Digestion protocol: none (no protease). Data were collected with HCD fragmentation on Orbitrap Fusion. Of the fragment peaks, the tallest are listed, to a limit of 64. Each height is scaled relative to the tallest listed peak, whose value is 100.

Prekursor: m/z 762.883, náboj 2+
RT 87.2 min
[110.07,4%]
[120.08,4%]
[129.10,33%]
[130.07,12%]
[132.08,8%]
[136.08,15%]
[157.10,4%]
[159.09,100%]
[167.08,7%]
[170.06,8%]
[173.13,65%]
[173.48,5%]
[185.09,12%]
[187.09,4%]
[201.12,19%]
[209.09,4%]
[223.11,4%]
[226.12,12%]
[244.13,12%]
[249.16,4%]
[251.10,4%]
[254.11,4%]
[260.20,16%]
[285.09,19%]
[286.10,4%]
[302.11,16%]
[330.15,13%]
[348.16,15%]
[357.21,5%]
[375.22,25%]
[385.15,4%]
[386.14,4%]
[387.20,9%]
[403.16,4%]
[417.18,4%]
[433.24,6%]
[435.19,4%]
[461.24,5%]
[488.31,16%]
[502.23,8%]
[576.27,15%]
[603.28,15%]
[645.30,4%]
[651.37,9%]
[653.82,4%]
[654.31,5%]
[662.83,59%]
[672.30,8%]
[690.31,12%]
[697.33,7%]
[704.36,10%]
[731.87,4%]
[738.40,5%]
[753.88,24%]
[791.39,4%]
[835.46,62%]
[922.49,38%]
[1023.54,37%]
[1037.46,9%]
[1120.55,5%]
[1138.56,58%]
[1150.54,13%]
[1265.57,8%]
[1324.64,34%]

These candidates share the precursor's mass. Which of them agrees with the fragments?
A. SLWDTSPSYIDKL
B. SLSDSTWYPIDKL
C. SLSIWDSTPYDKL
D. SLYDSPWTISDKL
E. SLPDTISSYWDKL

Option A. Series b and y, matched ions: 20 for A, 10 for B, 8 for C, 8 for D and 8 for E.

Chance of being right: 0.99
Labelled peaks: 260.20 -> y2 | 375.22 -> y3 | 488.31 -> y4 | 651.37 -> y5 | 738.40 -> y6 | 835.46 -> y7 | 922.49 -> y8 | 1023.54 -> y9 | 1138.56 -> y10 | 1324.64 -> y11 | 662.83 -> y11^2 | 201.12 -> b2 | 387.20 -> b3 | 502.23 -> b4 | 603.28 -> b5 | 690.31 -> b6 | 1037.46 -> b9 | 1150.54 -> b10 | 1265.57 -> b11 | 697.33 -> b12^2 | 357.21 -> y3-H2O | 1120.55 -> y10-H2O | 653.82 -> y11-H2O^2 | 654.31 -> y11-NH3^2 | 672.30 -> b6-H2O | 173.13 -> a2 | 753.88 -> prec-H2O^2 | 157.10 -> int. SP-CO | 167.08 -> int. SP-H2O | 185.09 -> int. SP | 223.11 -> int. SY-CO | 244.13 -> int. DK | 251.10 -> int. SY | 302.11 -> int. WD | 330.15 -> int. PSY-H2O | 348.16 -> int. PSY | 385.15 -> int. WDT-H2O | 403.16 -> int. WDT | 435.19 -> int. SPSY | 461.24 -> int. PSYI | 576.27 -> int. PSYID | 704.36 -> int. PSYIDK | 136.08 -> Y immonium | 159.09 -> W immonium